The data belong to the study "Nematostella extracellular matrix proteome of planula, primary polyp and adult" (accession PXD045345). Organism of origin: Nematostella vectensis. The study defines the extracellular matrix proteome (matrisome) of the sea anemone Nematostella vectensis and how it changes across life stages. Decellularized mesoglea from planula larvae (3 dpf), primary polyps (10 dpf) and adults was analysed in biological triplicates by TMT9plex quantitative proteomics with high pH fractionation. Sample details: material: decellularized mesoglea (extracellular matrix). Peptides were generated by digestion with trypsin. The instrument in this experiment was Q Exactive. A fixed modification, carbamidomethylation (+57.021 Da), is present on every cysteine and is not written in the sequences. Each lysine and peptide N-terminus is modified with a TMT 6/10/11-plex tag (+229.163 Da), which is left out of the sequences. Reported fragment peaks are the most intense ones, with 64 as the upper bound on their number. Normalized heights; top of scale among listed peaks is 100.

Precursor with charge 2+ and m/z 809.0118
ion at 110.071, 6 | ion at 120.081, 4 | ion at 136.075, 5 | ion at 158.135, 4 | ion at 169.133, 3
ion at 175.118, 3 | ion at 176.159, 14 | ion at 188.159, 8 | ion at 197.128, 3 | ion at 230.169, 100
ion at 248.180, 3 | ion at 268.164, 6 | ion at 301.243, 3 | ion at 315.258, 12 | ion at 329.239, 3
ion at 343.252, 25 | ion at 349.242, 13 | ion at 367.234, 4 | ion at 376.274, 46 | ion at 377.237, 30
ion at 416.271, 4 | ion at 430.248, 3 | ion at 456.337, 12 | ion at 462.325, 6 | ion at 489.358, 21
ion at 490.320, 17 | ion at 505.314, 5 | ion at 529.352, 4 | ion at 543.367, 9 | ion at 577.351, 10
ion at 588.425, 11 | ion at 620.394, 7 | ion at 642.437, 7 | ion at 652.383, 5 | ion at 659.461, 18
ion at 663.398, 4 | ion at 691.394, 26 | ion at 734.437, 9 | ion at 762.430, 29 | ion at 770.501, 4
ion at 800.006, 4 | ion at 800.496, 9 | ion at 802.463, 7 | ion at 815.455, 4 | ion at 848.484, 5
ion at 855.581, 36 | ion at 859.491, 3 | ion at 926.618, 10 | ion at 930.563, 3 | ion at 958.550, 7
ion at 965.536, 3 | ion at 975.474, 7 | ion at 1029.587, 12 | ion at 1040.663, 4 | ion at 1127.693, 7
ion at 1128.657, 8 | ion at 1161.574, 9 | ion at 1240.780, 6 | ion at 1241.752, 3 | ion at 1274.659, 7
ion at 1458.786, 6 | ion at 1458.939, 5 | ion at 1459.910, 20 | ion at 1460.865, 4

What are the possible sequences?
#1 FLSNAPVAVLK, 99%

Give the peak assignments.
376.274 y1, 489.358 y2, 588.425 y3, 659.461 y4, 855.581 y6, 926.618 y7, 1040.663 y8, 1127.693 y9, 1240.780 y10, 377.237 b1, 490.320 b2, 577.351 b3, 691.394 b4, 762.430 b5, 859.491 b6, 958.550 b7, 1029.587 b8, 1128.657 b9, 642.437 y4-NH3, 349.242 a1, 462.325 a2, 663.398 a4, 734.437 a5, 800.006 precursor-H2O^2+, 800.496 precursor-NH3^2+, 169.133 int PV-CO, 197.128 int PV, 268.164 int APV, 367.234 int PVAV, 120.081 immonium F, 230.169 whole tag

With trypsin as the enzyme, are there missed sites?
Zero.

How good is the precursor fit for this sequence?
m/z calculated: 809.0106. Resulting error: +1.4 ppm.

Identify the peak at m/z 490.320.
m/z 490.320 is labelled b2, which refers to the first 2 residues (FL), charge 1+.

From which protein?
Large ribosomal subunit protein mL46 (NEMVEDRAFT_v1g242097, A7S125), residues 229 to 239.